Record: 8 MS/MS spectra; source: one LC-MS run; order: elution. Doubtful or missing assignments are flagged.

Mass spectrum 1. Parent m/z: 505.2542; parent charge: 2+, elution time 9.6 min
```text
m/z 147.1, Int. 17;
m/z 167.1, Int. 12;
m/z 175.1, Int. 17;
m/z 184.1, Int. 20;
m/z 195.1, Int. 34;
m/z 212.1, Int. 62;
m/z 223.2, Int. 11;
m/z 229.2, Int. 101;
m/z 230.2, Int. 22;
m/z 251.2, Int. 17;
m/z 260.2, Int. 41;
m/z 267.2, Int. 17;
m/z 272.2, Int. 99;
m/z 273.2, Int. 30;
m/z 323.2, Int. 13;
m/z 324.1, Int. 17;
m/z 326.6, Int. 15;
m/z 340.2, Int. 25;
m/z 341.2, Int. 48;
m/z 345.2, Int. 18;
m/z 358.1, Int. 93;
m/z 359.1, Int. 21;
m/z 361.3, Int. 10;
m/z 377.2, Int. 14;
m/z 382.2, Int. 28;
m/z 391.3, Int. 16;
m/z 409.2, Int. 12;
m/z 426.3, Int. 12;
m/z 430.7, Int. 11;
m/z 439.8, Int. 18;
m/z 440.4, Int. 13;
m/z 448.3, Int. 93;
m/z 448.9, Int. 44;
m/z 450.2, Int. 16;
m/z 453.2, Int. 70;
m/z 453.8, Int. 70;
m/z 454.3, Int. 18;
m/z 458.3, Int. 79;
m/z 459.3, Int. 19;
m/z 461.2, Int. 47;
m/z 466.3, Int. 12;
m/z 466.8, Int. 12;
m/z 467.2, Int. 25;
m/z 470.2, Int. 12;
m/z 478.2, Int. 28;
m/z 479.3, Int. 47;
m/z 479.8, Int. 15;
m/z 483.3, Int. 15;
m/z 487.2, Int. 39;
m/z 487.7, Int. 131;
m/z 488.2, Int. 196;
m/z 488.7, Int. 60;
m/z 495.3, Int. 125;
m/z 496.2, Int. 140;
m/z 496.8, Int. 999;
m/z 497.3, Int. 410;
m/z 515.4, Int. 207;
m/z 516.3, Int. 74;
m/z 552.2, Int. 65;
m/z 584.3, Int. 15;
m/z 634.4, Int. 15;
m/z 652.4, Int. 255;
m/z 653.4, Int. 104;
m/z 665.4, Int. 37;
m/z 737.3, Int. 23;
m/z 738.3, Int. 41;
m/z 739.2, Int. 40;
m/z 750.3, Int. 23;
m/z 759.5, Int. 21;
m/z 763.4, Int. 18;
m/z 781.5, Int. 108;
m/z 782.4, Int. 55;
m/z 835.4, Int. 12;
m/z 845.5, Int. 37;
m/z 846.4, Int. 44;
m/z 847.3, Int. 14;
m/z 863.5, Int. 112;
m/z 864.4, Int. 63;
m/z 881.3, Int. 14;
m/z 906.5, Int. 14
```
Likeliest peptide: NNEHGPTLK
Estimated probability: 99%
Alternative assignments: none in contention
Modified residues: none; Calculated mass: 1008.4989 Da
Interpreted peaks: 260.2 (y2), 458.3 (y4), 515.4 (y5), 652.4 (y6), 781.5 (y7), 448.3 (y8²⁺), 229.2 (b2), 358.1 (b3), 495.3 (b4), 552.2 (b5), 750.3 (b7), 863.5 (b8), 212.1 (b2-NH3), 340.2 (b3-H2O), 341.2 (b3-NH3), 478.2 (b4-NH3), 845.5 (b8-H2O), 846.4 (b8-NH3), 467.2 (a4), 496.2 (p-H2O²⁺), 359.1 (b3 iso1), 459.3 (y4 iso1), 516.3 (y5 iso1), 653.4 (y6 iso1), 782.4 (y7 iso1), 847.3 (b8-NH3 iso1), 864.4 (b8 iso1)

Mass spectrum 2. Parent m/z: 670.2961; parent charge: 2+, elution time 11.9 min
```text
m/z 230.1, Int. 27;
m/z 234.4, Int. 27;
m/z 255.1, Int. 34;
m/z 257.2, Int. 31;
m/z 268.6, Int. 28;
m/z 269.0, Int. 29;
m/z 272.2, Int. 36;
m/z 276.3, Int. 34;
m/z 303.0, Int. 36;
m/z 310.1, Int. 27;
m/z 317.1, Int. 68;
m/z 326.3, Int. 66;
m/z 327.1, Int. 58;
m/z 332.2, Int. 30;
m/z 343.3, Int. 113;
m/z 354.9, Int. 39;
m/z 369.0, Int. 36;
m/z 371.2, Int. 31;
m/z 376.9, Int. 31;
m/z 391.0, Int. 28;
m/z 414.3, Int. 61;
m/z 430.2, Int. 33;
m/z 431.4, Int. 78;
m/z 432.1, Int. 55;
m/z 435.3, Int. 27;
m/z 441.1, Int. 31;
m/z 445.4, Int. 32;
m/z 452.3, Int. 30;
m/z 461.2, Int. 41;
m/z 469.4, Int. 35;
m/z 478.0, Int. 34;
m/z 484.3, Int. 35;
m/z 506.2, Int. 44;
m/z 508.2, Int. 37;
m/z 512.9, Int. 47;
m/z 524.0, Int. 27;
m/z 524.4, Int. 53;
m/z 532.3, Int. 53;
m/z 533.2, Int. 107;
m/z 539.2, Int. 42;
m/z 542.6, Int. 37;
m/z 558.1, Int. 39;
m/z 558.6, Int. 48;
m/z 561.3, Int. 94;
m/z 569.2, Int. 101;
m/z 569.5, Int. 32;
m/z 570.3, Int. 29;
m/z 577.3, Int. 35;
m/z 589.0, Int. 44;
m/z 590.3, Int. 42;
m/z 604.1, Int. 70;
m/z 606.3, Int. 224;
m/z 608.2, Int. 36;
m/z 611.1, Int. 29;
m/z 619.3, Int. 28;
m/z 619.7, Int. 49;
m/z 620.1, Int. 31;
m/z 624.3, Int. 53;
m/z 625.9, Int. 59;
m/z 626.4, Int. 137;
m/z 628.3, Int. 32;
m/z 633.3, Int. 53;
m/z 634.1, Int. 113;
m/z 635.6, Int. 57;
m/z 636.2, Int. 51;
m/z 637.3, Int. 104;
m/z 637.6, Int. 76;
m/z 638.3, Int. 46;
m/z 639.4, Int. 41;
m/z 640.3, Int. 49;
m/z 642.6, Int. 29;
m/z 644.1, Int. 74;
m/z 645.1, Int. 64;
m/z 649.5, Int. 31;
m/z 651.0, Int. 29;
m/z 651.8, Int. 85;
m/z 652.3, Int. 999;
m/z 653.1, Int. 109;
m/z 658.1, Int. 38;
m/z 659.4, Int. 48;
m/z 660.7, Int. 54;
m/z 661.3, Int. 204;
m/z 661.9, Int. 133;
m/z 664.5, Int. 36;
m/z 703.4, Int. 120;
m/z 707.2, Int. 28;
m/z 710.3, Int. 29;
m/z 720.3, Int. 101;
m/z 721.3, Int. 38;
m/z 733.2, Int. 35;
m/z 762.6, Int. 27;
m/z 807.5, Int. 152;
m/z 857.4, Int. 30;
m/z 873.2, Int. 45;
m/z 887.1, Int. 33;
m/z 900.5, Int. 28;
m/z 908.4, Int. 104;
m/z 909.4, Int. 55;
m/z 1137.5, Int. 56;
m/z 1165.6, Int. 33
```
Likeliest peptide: AMNDTSSTTQQR
Estimated probability: 99%
Alternative assignments: none in contention
Modified residues: none; Calculated mass: 1338.5834 Da
Interpreted peaks: 532.3 (y4), 633.3 (y5), 720.3 (y6), 807.5 (y7), 908.4 (y8), 569.2 (y10²⁺), 317.1 (b3), 432.1 (b4), 533.2 (b5), 620.1 (b6), 707.2 (b7), 703.4 (y6-NH3), 661.3 (p-H2O²⁺), 721.3 (y6 iso1)

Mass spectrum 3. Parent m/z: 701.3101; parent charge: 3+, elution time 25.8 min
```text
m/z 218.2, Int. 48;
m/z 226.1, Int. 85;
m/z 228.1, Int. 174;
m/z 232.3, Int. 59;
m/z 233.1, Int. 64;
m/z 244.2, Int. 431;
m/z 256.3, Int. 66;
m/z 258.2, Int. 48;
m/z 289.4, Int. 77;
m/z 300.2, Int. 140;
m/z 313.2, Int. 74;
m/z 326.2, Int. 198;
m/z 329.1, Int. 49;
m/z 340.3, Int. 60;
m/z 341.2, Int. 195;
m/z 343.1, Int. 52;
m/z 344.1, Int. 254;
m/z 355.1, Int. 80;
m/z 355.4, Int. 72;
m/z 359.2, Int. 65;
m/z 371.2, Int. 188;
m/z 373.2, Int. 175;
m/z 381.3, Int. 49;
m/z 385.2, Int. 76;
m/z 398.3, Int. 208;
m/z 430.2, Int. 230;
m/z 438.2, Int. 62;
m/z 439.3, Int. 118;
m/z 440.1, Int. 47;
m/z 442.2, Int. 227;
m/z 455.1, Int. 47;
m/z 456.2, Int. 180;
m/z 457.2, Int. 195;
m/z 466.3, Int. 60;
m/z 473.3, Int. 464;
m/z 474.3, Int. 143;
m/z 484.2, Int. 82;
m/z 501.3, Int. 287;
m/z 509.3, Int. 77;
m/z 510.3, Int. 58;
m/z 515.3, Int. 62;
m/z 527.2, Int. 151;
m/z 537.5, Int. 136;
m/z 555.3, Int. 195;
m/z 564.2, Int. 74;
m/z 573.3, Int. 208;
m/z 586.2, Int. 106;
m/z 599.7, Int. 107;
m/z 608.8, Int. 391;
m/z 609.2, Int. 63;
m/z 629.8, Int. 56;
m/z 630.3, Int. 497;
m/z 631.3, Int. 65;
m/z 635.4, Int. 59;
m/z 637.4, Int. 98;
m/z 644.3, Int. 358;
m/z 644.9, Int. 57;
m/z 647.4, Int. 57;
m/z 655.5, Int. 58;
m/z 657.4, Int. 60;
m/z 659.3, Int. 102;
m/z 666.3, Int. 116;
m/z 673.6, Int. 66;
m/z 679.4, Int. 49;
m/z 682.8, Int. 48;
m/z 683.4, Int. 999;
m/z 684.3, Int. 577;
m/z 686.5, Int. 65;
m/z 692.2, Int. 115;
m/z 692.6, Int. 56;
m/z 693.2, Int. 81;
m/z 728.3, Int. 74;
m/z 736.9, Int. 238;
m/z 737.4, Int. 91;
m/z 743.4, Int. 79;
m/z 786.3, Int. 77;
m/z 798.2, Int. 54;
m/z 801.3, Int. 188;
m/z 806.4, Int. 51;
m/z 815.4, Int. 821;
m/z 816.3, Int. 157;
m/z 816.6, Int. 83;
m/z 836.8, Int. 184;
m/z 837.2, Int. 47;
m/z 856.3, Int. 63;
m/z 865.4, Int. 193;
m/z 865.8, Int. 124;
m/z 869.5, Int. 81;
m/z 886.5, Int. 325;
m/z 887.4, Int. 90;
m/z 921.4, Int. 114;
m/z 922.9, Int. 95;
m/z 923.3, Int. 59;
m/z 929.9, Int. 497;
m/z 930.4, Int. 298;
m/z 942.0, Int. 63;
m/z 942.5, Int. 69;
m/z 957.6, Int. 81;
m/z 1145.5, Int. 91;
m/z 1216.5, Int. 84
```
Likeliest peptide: GAESEGGGGKEDAAANAEAGEPK
Estimated probability: 99%
Alternative assignments: none in contention
Modified residues: none; Calculated mass: 2100.9196 Da
Interpreted peaks: 244.2 (y2), 373.2 (y3), 430.2 (y4), 501.3 (y5), 630.3 (y6), 815.4 (y8), 886.5 (y9), 957.6 (y10), 786.3 (y17²⁺), 922.9 (y20²⁺), 258.2 (b3), 1145.5 (b13), 573.3 (b13²⁺), 1216.5 (b14), 608.8 (b14²⁺), 644.3 (b15²⁺), 736.9 (b17²⁺), 801.3 (b18²⁺), 836.8 (b19²⁺), 865.4 (b20²⁺), 929.9 (b21²⁺), 683.4 (y7-H2O), 869.5 (y9-NH3), 456.2 (b5-H2O), 631.3 (y6 iso1), 684.3 (y7-H2O iso1), 816.3 (y8 iso1), 887.4 (y9 iso1)

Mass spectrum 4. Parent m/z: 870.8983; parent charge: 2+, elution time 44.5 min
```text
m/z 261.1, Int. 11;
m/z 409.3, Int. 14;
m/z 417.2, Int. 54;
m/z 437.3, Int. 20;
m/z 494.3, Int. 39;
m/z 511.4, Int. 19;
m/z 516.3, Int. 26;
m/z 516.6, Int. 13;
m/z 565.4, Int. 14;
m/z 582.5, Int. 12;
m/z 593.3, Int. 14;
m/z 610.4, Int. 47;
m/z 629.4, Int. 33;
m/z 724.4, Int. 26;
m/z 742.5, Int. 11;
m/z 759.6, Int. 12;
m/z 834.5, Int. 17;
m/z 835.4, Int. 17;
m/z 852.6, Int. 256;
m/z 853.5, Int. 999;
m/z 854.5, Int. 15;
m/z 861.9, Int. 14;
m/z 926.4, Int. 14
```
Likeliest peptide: TGTFHC[Carbamidomethyl]QQAIEYGTK
Estimated probability: 60%
Alternative assignments: none in contention
Interpreted peaks: 516.3 (a5)

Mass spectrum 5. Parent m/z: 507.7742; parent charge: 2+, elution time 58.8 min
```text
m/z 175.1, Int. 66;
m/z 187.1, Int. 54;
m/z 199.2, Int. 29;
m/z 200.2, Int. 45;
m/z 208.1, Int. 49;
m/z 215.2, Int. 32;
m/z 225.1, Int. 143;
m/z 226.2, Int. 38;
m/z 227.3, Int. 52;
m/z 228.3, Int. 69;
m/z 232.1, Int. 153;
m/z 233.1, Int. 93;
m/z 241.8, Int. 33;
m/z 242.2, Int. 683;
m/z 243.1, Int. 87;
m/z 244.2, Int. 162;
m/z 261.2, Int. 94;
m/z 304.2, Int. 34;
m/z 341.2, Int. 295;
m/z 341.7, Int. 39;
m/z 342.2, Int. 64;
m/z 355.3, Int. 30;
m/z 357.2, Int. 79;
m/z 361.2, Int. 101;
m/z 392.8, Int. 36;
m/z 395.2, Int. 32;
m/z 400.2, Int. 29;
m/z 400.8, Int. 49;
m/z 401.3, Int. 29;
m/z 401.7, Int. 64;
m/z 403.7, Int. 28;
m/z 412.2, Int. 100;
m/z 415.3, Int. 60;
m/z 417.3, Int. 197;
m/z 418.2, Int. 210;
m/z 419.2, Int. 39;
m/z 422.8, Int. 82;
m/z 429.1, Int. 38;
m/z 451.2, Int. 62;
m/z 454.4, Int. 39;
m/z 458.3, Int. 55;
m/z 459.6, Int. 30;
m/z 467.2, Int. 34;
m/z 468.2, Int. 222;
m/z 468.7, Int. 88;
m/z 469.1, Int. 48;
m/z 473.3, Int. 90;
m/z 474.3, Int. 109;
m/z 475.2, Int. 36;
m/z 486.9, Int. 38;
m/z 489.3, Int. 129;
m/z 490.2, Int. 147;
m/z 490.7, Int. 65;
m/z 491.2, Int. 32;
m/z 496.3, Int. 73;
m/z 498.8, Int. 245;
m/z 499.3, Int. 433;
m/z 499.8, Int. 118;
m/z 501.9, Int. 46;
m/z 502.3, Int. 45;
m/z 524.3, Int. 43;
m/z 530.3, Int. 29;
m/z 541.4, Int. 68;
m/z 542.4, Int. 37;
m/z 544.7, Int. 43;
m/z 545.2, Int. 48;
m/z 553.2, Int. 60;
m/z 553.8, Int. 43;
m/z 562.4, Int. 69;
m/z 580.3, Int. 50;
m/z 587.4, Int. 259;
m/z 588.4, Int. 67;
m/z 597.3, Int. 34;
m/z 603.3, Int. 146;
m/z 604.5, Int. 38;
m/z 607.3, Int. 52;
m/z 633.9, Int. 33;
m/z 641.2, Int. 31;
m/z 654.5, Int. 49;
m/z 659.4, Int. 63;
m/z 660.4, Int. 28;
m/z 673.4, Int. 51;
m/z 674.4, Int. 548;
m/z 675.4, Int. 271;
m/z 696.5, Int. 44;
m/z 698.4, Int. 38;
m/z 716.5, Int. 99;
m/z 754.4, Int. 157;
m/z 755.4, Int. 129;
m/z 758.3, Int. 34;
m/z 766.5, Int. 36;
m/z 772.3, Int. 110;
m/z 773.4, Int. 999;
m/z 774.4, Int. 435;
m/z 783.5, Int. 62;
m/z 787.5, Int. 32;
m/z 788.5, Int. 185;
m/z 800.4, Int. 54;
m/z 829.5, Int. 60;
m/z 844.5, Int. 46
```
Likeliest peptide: LQVANAWGR
Estimated probability: 99%
Alternative assignments: none in contention
Modified residues: none; Calculated mass: 1013.5407 Da
Interpreted peaks: 175.1 (y1), 232.1 (y2), 418.2 (y3), 489.3 (y4), 603.3 (y5), 674.4 (y6), 773.4 (y7), 242.2 (b2), 341.2 (b3), 412.2 (b4), 597.3 (b6), 783.5 (b7), 215.2 (y2-NH3), 400.2 (y3-H2O), 225.1 (b2-NH3), 580.3 (b6-NH3), 766.5 (b7-NH3), 498.8 (p-H2O²⁺), 419.2 (y3 iso1), 604.5 (y5 iso1), 675.4 (y6 iso1), 774.4 (y7 iso1)

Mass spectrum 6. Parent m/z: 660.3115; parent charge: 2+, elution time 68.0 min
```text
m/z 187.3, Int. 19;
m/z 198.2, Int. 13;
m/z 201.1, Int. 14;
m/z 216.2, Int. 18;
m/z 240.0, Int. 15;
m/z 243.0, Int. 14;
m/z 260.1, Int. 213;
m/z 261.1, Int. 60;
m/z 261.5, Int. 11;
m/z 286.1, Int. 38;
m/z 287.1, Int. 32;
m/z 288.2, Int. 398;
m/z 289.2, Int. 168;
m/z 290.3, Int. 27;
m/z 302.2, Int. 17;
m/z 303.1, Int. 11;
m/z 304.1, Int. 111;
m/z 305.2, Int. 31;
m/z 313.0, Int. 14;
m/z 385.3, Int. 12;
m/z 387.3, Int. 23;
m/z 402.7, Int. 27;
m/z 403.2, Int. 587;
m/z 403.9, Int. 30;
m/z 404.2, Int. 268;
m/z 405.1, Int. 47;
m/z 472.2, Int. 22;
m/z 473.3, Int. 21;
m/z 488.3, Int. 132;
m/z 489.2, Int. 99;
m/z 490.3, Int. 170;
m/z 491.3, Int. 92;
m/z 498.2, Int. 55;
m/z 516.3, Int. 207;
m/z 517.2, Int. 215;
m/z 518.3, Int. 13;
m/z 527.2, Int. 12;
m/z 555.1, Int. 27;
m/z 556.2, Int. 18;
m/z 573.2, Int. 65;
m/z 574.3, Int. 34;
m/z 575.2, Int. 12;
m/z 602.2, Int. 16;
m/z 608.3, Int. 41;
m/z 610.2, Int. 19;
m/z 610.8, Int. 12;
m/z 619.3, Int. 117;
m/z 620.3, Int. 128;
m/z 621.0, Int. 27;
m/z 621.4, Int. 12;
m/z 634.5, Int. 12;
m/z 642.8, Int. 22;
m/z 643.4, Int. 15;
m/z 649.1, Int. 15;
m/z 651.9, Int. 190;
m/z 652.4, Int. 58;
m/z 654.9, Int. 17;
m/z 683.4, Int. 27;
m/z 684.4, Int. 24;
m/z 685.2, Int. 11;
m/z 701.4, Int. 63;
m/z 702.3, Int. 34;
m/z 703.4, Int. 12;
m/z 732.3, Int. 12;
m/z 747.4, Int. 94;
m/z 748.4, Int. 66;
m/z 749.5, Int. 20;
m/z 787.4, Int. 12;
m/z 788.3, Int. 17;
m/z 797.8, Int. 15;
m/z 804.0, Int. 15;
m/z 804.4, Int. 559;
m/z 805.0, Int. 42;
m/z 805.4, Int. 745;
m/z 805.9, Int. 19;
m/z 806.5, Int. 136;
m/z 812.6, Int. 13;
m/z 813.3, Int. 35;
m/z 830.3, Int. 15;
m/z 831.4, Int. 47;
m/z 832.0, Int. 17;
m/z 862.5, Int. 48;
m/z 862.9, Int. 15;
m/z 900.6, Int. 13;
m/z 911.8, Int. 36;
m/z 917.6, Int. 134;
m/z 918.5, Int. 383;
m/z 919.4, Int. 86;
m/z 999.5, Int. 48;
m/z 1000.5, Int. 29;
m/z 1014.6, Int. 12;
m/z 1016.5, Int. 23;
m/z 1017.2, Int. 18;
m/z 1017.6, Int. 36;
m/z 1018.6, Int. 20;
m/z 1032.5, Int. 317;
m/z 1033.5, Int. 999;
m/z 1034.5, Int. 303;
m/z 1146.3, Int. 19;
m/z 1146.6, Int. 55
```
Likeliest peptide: TWDIGQESVER
Estimated probability: 99%
Alternative assignments: none in contention
Modified residues: none; Calculated mass: 1318.6153 Da
Interpreted peaks: 304.1 (y2), 490.3 (y4), 619.3 (y5), 747.4 (y6), 804.4 (y7), 402.7 (y7²⁺), 917.6 (y8), 1032.5 (y9), 517.2 (y9²⁺), 288.2 (b2), 516.3 (b4), 573.2 (b5), 701.4 (b6), 1016.5 (b9), 286.1 (y2-H2O), 472.2 (y4-H2O), 498.2 (b4-H2O), 683.4 (b6-H2O), 813.3 (b7-NH3), 999.5 (b9-NH3), 260.1 (a2), 488.3 (a4), 403.2 (b3 or y3), 702.3 (b6 iso1), 1000.5 (b9-NH3 iso1)

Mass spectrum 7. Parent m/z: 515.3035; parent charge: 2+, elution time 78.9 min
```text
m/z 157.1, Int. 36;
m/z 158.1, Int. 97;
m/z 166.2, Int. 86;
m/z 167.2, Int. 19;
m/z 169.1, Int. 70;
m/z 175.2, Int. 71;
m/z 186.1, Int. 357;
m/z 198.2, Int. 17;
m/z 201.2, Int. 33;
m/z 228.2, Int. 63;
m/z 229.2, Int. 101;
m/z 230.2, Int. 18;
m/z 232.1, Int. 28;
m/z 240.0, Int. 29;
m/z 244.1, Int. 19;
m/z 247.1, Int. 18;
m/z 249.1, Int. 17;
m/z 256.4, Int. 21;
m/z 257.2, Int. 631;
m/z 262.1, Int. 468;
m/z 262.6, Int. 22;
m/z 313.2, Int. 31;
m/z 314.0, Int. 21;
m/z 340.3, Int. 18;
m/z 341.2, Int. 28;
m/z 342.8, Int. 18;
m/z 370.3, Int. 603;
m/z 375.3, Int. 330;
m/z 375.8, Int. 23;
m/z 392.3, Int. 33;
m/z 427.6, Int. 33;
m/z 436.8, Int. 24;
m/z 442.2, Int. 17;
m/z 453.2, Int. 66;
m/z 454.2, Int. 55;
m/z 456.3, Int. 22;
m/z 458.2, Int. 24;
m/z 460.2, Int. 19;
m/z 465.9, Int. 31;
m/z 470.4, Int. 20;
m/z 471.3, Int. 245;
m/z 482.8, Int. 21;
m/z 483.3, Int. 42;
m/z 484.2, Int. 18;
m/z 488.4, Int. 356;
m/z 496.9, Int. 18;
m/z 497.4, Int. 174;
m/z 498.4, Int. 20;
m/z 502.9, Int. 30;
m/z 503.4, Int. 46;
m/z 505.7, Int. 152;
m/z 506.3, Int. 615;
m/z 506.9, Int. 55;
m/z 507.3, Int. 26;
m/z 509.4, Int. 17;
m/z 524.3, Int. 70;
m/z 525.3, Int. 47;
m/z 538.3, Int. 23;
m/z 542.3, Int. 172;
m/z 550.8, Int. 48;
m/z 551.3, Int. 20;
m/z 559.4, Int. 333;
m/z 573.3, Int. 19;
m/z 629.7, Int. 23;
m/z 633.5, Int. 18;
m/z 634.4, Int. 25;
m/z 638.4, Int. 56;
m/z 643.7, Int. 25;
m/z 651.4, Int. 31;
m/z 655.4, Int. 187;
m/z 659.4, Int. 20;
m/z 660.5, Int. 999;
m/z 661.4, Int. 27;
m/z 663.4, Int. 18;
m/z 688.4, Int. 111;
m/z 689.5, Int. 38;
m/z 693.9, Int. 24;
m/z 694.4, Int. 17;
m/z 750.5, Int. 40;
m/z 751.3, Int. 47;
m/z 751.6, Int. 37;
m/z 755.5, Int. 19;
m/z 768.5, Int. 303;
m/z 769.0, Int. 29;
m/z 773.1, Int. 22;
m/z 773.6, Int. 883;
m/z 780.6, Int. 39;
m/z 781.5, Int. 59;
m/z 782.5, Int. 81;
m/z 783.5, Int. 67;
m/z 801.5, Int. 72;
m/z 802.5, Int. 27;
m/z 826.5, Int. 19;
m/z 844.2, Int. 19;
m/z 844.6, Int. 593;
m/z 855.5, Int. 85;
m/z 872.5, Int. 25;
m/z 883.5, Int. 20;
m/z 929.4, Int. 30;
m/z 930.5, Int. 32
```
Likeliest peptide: NAALTAILSR
Estimated probability: 99%
Alternative assignments: none in contention
Modified residues: none; Calculated mass: 1028.5978 Da
Interpreted peaks: 175.2 (y1), 262.1 (y2), 375.3 (y3), 488.4 (y4), 559.4 (y5), 660.5 (y6), 773.6 (y7), 844.6 (y8), 186.1 (b2), 257.2 (b3), 370.3 (b4), 471.3 (b5), 542.3 (b6), 655.4 (b7), 768.5 (b8), 855.5 (b9), 470.4 (y4-H2O), 169.1 (b2-NH3), 240.0 (b3-NH3), 453.2 (b5-H2O), 524.3 (b6-H2O), 638.4 (b7-NH3), 750.5 (b8-H2O), 229.2 (a3), 158.1 (a2 or y1-NH3), 506.3 (p-H2O²⁺), 661.4 (y6 iso1)

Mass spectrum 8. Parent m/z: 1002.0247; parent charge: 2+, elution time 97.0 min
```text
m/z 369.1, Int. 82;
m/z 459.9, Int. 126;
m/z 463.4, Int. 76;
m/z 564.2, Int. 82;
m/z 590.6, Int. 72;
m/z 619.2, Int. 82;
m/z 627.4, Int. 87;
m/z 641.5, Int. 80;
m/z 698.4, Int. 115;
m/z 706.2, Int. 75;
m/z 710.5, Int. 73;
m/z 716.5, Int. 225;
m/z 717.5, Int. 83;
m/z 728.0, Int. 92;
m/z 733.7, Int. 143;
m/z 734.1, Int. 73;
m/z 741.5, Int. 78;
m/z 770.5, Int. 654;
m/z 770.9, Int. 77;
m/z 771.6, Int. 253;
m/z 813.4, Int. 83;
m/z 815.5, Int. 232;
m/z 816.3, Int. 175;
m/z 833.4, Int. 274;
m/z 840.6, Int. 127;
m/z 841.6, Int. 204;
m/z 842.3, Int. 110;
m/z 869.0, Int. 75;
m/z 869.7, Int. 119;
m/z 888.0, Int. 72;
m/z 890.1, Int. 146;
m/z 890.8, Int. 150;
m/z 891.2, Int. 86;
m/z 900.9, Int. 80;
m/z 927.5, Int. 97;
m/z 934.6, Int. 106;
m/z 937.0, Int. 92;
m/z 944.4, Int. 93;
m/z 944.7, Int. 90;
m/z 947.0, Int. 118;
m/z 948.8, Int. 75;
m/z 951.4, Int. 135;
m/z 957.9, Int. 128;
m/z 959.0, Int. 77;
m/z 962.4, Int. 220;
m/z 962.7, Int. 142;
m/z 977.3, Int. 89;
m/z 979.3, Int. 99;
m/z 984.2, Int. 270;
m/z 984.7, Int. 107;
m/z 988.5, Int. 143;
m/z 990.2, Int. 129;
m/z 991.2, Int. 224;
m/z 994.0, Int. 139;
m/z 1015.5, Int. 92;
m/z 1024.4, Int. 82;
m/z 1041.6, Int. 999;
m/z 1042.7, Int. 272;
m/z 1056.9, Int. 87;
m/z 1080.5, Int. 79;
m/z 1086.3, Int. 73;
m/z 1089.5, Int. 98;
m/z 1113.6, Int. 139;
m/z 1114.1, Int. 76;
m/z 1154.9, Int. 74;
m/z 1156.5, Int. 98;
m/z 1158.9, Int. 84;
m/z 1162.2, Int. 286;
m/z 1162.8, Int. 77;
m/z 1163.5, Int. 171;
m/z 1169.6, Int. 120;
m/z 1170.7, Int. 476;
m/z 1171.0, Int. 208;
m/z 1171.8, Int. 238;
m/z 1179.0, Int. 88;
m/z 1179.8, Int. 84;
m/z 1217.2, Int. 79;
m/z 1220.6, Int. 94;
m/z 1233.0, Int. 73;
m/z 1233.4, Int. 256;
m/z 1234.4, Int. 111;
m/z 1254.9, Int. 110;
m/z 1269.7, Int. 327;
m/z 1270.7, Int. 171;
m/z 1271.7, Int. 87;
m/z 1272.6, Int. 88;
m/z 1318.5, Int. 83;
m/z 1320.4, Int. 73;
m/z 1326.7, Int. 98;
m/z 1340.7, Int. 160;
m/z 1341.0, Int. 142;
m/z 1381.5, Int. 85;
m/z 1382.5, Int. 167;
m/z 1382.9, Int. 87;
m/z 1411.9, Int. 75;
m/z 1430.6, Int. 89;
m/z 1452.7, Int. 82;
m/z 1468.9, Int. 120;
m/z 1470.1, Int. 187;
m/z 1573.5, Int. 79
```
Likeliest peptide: GTTQFGAAVEPTSLNLLQR
Estimated probability: 90%
Alternative assignments: none in contention
Modified residues: none; Calculated mass: 2002.0484 Da
Interpreted peaks: 944.7 (y8), 1041.6 (y9), 1170.7 (y10), 1269.7 (y11), 1340.7 (y12), 1411.9 (y13), 1468.9 (y14), 833.4 (b9), 962.4 (b10), 927.5 (y8-NH3), 815.5 (b9-H2O), 564.2 (a6), 1042.7 (y9 iso1), 1270.7 (y11 iso1)

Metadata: The analysed material came from Prymnesium parvum. The sample was digested using trypsin. Mass spectrometer: Orbitrap Fusion. Fragmentation method: CID. The fragment scans are low resolution (about ±0.5 m/z).